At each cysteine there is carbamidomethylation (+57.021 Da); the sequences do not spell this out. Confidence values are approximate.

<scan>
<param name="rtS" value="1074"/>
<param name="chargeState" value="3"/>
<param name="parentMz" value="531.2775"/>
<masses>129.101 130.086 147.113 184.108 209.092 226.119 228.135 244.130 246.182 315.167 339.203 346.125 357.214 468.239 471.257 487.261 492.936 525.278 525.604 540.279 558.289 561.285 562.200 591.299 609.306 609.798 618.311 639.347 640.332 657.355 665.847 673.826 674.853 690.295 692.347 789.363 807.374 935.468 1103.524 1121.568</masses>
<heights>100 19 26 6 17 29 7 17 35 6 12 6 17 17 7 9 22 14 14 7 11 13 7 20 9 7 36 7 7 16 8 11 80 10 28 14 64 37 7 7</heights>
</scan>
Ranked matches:
* DKLNSVKDTSEEVK	firm, 99%
Molecular formula: C66H114N18O27; Backbone bonds with an ion: 12 of 13; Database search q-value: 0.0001; Organism: Pisum sativum; Neutral mass: 1590.811 Da
Identified fragments: y1 147.113, y2 246.182, y5 591.299, y6 692.347, y7 807.374, y8 935.468, y8^2 468.239, y10 1121.568, y10^2 561.285, y11^2 618.311, y12^2 674.853, y13^3 492.936, b2 244.130, b3 357.214, b4 471.257, b5 558.289, b6 657.355, b11^2 609.306, b12^2 673.826, y1-H2O 129.101, y1-NH3 130.086, y7-H2O 789.363, y11-NH3^2 609.798, y12-H2O^2 665.847, b2-H2O 226.119, b3-H2O 339.203, b5-H2O 540.279, b6-H2O 639.347, b6-NH3 640.332, parent-H2O^3 525.278, parent-NH3^3 525.604, internal LN 228.135, internal LNS 315.167, internal SEE 346.125

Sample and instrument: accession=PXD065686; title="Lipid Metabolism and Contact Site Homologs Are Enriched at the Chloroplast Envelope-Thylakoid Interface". organism=Lathyrus oleraceus. Conditions of this sample: material: chloroplast membrane fraction; extract: sucrose gradient membrane fraction, in-gel tryptic digest. Protease used: trypsin. The experiment used Orbitrap Eclipse as its mass spectrometer.